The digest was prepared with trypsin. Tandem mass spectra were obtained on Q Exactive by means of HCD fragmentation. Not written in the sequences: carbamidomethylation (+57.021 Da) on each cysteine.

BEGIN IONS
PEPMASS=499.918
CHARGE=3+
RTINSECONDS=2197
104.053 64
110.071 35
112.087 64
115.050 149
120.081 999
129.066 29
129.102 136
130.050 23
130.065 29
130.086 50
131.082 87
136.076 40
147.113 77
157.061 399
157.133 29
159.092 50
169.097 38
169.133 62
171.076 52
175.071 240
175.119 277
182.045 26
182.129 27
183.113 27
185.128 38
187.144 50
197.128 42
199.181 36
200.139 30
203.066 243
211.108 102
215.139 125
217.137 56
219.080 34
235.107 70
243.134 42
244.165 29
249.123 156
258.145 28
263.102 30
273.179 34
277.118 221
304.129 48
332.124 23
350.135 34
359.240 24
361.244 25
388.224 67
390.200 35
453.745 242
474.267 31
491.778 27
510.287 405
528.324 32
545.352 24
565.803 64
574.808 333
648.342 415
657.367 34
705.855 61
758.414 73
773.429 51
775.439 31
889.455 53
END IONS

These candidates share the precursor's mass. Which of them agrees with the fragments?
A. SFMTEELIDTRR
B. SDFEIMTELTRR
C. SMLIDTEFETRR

B = SDFEIMTELTRR.

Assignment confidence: 99%
Fragment annotation:
104.05 → immonium M
112.09 → immonium R-NH3
120.08 → immonium F
175.07 → a2
175.12 → y1
187.14 → int. LT-CO
197.13 → int. LT-H2O
203.07 → b2
215.14 → int. LT
235.11 → int. DF-CO
243.13 → int. EI
249.12 → int. FE-CO
263.10 → int. DF
273.18 → y4^2+
277.12 → int. FE
332.12 → b3-H2O
350.14 → b3
388.22 → y6^2+
390.20 → int. FEI
453.75 → y7^2+
510.29 → y8^2+
528.32 → y4-NH3
545.35 → y4
565.80 → y9-H2O^2+
574.81 → y9^2+
648.34 → y10^2+
657.37 → y5-NH3
705.86 → y11^2+
758.41 → y6-NH3
775.44 → y6
889.46 → y7-NH3